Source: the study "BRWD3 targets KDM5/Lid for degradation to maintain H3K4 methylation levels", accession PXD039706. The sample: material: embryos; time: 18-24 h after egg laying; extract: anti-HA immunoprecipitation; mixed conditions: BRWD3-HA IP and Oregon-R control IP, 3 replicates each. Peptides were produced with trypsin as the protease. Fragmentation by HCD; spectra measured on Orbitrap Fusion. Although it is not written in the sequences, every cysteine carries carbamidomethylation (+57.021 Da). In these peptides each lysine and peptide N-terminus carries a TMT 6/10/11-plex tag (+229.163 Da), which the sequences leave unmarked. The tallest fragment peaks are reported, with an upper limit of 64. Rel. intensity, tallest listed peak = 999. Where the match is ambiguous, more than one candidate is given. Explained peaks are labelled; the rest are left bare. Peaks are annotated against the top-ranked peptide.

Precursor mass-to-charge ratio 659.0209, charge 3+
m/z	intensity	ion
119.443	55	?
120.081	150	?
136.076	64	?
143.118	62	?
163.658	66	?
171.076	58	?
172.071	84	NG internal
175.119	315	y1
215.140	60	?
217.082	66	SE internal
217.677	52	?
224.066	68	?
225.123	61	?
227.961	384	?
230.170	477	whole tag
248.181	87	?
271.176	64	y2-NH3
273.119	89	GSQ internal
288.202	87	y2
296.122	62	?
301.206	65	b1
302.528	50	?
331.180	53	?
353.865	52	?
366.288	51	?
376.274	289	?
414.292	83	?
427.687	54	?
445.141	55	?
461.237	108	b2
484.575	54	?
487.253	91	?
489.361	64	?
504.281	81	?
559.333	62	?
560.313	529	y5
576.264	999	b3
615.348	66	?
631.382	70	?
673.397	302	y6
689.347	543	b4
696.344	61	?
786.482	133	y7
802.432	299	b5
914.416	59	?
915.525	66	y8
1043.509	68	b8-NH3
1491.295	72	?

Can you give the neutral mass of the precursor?
1974.041 Da, i.e. (m/z − 1.00728) × 3.

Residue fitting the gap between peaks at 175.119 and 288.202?
A residue mass of 113.084, that of leucine or isoleucine (L/I), matches the observed gap of 113.083.

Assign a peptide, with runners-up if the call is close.
ACDILNGSELLGSQLR (99%)

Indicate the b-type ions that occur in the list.
b1, b2, b3, b4 and b5.

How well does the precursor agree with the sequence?
The mass error is +0.1 ppm, as the calculated m/z is 659.0208.